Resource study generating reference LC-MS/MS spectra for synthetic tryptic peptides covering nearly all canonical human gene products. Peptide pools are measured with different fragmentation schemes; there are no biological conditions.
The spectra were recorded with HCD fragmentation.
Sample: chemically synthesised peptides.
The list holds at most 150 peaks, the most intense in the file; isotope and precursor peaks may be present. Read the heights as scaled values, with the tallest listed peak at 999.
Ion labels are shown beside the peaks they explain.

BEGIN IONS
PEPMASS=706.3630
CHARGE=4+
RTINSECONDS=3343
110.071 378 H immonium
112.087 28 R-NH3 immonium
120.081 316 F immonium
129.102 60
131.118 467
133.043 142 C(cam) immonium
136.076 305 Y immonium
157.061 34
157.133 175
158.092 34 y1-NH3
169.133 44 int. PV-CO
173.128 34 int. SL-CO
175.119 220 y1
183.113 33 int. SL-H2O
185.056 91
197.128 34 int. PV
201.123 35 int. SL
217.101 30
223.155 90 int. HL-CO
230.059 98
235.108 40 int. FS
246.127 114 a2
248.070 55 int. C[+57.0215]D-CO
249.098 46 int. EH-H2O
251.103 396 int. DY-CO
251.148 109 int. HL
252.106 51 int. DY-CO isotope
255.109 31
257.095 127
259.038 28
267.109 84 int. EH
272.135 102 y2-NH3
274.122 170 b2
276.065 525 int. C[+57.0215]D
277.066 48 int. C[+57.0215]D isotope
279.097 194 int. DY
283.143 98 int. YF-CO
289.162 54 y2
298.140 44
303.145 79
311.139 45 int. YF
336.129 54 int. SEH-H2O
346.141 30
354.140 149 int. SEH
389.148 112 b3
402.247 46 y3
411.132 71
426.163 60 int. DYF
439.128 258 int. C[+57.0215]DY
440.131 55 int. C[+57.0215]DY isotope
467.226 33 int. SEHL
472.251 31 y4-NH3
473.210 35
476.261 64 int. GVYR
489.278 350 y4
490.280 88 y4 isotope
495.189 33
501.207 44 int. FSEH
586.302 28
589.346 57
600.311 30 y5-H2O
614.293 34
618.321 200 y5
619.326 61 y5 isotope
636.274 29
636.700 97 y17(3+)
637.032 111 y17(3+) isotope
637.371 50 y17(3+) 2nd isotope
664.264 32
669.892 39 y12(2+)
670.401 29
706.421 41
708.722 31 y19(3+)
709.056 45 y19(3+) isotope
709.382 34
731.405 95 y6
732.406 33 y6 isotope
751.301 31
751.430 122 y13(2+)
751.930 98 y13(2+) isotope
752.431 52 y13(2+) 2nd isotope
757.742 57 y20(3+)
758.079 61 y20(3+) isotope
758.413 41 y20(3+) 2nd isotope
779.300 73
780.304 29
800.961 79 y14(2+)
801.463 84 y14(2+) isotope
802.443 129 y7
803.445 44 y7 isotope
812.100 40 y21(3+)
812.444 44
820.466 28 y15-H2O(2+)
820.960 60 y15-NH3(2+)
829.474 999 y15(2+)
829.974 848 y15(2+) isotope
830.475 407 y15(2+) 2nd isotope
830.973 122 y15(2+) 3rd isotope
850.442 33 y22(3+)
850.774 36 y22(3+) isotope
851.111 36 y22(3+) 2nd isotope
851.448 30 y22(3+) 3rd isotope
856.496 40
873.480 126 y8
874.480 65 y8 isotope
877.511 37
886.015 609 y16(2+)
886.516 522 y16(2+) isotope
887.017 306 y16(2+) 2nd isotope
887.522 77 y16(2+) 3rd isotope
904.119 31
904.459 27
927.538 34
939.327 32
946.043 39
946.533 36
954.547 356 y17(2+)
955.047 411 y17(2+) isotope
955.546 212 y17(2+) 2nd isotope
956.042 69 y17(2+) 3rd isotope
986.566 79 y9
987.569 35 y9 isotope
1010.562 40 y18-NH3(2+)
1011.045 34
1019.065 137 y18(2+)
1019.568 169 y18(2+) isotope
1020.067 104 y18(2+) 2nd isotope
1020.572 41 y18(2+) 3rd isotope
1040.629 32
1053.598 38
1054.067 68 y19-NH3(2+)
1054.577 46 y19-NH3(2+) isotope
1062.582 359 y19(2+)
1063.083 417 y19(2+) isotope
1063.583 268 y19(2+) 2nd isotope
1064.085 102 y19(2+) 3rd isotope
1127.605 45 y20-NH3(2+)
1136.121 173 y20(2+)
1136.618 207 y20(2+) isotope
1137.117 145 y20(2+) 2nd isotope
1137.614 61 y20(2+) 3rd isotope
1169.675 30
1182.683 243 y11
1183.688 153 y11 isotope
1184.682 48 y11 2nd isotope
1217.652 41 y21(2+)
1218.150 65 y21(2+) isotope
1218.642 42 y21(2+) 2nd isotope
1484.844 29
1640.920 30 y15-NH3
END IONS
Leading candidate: LC[+57.0215]DYFSEHLGVYRPVLAALESLNR
P(correct): 99%
Modified residues: carbamidomethylation on C2
Formula: C127H196N34O37S
Monoisotopic mass: 2821.4221 Da
Bond coverage: 21 of 23
Measured neutral mass: 2821.423 Da